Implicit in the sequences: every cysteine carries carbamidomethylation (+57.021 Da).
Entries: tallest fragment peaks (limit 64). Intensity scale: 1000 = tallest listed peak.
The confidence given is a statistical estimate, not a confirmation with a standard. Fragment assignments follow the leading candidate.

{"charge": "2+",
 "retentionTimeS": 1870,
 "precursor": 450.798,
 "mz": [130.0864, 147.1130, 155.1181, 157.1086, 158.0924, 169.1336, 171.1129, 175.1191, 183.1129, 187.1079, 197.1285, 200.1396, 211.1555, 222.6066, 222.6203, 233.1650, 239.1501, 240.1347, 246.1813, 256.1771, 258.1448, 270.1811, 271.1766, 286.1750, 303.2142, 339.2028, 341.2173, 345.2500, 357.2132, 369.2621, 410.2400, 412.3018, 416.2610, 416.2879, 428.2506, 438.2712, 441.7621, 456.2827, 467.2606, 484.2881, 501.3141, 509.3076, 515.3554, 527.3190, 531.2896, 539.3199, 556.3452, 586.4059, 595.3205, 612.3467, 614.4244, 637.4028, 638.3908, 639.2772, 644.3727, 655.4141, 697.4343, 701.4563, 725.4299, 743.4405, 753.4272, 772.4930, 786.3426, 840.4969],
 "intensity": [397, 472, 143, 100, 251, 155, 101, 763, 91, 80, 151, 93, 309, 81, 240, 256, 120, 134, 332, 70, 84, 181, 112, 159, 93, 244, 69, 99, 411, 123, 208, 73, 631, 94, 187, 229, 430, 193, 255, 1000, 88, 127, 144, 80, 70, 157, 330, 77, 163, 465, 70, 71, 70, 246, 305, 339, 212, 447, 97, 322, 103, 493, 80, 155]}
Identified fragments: 772.4930 is y8 | 147.1130 is y1 | 701.4563 is y7 | 357.2132 is int ASVV | 130.0864 is y1-NH3 | 655.4141 is b7 | 246.1813 is y2 | 556.3452 is b6 | 270.1811 is int VVA | 286.1750 is int SVV | 539.3199 is b6-NH3 | 515.3554 is y5 | 240.1347 is int ASV-H2O | 345.2500 is y3 | 416.2879 is y4 | 200.1396 is b2 | 183.1129 is b2-NH3 | 258.1448 is int ASV | 637.4028 is b7-H2O | 614.4244 is y6 | 638.3908 is b7-NH3
Candidates:
- KASVVAVVK (confidence 99%)
PTMs: none
Elemental formula: C41H77N11O11
Monoisotopic mass: 899.5804 Da
Intensity explained: 34%
Bond coverage: 8 of 8
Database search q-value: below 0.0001
Source protein: Amine oxidase (KK1_015779, A0A151SZV1)
Protein's organism: Cajanus cajan
Precursor neutral mass: 899.581 Da
Residues whose order the peaks leave open: none
Likely interfering peptide: RVIDQIR [z=2] - 175.1191 is y1 | 256.1771 is b2 | 369.2621 is b3 | 416.2610 is y3 | 484.2881 is b4 | 531.2896 is y4 | 612.3467 is b5 | 644.3727 is y5 | 725.4299 is b6 | 743.4405 is y6

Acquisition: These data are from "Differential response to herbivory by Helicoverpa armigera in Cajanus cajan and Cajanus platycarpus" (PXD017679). The specimen is from Cajanus cajan. Sample conditions: material: leaf. Enzyme used for proteolysis: trypsin. The measurements were made on Q Exactive HF.